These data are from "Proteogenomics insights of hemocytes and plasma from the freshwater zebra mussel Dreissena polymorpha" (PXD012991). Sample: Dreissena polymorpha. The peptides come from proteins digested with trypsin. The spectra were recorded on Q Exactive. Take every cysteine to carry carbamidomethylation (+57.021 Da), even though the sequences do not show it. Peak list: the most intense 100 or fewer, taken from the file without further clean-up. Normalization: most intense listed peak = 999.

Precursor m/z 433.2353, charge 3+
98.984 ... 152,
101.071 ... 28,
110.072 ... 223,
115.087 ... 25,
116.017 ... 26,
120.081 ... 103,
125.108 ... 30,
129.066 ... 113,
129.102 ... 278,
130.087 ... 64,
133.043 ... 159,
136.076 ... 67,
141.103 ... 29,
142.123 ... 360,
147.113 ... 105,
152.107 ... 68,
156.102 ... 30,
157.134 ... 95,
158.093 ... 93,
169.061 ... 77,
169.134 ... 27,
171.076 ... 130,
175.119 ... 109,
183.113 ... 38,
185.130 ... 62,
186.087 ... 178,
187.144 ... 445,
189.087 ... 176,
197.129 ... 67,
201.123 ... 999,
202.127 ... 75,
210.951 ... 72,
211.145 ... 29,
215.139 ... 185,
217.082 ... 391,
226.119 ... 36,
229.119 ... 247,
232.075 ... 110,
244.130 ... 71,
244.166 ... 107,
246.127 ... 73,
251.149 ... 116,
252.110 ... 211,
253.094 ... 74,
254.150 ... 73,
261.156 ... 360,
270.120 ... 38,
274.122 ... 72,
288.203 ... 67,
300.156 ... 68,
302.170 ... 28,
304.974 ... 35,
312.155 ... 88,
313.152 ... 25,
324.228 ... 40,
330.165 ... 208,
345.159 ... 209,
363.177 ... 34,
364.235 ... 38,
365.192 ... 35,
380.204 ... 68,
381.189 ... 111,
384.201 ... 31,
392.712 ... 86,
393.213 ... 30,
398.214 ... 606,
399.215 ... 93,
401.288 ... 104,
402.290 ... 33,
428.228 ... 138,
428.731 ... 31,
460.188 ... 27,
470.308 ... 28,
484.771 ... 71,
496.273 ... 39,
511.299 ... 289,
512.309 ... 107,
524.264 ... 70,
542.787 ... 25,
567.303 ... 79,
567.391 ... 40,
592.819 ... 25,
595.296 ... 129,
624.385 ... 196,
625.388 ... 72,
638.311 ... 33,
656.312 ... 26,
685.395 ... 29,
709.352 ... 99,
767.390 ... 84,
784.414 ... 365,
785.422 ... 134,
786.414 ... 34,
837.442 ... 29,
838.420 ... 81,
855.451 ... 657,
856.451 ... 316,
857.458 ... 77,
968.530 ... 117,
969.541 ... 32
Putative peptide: ITDIACLLHNK (99%)
Mods: only the fixed ones
Explained intensity: 75%
Cleavages seen: 9 of 10
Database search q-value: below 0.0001
Protein match: Peptidase A1 domain-containing protein (DPMN_011432, A0A9D4S1U7)
Position in protein: 103-113
Observed mass: 1296.684 Da
Order not fixed by the main ion series: I1-T2
What each peak is: 110.072 is imm(H) | 129.102 is y1-H2O | 130.087 is y1-NH3 | 133.043 is imm(C(cam)) | 147.113 is y1 | 157.134 is int IA-CO | 185.130 is int IA | 187.144 is a2 | 189.087 is int TD-CO | 197.129 is b2-H2O | 201.123 is int DI-CO | 202.127 is int DI-CO M+1 | 215.139 is b2 | 217.082 is int TD | 229.119 is int DI | 232.075 is int AC | 244.130 is y2-NH3 | 246.127 is int CL-CO | 251.149 is int LH | 252.110 is int HN | 261.156 is y2 | 274.122 is int CL | 300.156 is int DIA | 302.170 is a3 | 312.155 is b3-H2O | 330.165 is b3 | 345.159 is int IAC | 364.235 is int LLH | 365.192 is int LHN | 380.204 is y3-H2O | 381.189 is y3-NH3 | 384.201 is y6-NH3^2+ | 392.712 is y6^2+ | 393.213 is y6^2+ M+1 | 398.214 is y3 | 399.215 is y3 M+1 | 428.228 is y7^2+ | 428.731 is y7^2+ M+1 | 460.188 is int DIAC | 484.771 is y8^2+ | 496.273 is b5-H2O | 511.299 is y4 | 524.264 is int CLLH | 624.385 is y5 | 625.388 is y5 M+1 | 656.312 is b6-H2O | 767.390 is y6-NH3 | 784.414 is y6 | 785.422 is y6 M+1 | 838.420 is y7-NH3 | 855.451 is y7 | 856.451 is y7 M+1 | 857.458 is y7 M+2 | 968.530 is y8 | 969.541 is y8 M+1